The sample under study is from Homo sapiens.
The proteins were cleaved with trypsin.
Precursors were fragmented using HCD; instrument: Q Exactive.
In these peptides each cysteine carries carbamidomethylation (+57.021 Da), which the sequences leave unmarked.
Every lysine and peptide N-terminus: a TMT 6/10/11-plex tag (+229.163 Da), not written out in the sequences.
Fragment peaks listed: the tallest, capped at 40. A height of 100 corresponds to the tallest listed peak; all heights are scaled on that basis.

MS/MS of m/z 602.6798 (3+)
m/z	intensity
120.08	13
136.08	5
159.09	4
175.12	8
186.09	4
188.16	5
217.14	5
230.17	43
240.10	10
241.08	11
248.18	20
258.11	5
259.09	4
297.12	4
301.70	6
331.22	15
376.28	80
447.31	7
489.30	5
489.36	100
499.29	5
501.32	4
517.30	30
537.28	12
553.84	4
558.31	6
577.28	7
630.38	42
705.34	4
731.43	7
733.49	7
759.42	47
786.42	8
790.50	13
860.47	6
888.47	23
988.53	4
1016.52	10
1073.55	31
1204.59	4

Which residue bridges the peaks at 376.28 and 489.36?
Observed difference: 113.08. Matching residue: leucine or isoleucine (L/I). Residue mass: 113.08.

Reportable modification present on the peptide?
None to report.

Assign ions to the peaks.
* 159.09 = W immonium
* 186.09 = QG internal
* 230.17 = whole tag
* 240.10 = EQ-H2O internal
* 241.08 = EE-H2O internal
* 258.11 = EQ internal
* 259.09 = EE internal
* 331.22 = b1
* 376.28 = y1
* 489.30 = a2
* 489.36 = y2
* 499.29 = b2-H2O
* 517.30 = b2
* 630.38 = b3
* 731.43 = a4
* 733.49 = y4
* 759.42 = b4
* 790.50 = y5
* 860.47 = a5
* 888.47 = b5
* 988.53 = a6
* 1016.52 = b6
* 1073.55 = b7
* 1204.59 = b8

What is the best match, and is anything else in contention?
1) TWLEEQGMILK | 99%

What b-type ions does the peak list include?
b1, b2, b3, b4, b5, b6, b7 and b8.

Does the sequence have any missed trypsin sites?
It has none.